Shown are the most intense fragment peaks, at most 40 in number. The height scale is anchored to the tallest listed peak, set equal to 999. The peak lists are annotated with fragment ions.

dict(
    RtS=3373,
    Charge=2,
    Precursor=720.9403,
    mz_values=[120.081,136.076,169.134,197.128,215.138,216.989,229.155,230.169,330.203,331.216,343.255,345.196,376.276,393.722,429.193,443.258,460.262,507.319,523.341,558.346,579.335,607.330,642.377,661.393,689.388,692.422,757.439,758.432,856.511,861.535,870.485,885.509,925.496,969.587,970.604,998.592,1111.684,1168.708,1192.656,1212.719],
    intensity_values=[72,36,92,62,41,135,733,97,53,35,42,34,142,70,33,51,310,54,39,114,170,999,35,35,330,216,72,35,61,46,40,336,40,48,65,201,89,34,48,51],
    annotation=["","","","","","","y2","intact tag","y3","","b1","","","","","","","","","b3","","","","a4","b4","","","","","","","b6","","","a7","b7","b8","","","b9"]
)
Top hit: [TMT6plex]-ISQMPVILTPL [99%]
PTMs: a TMT 6/10/11-plex tag on the N-terminus
Formula: C64[13C]4H118N13[15N]O17S
Monoisotopic mass: 1439.8625 Da
Precursor mass error: +2.5 ppm
Protein: GMP synthase [glutamine-hydrolyzing] (Gmps, Q4V7C6)
Residues: 608-618
Cleavage: one end was not made by the enzyme
Order taken from the database: S2-Q3, P5-V6, P10-L11

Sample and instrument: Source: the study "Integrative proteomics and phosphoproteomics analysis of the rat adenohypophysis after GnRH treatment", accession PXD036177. Species sampled: Rattus norvegicus. Recorded for this sample: material: adenohypophysis; multiplexed conditions: negative control and GnRH (gonadorelin) treated. Enzyme used for proteolysis: trypsin. MS instrument: Q Exactive HF | fragmentation: HCD.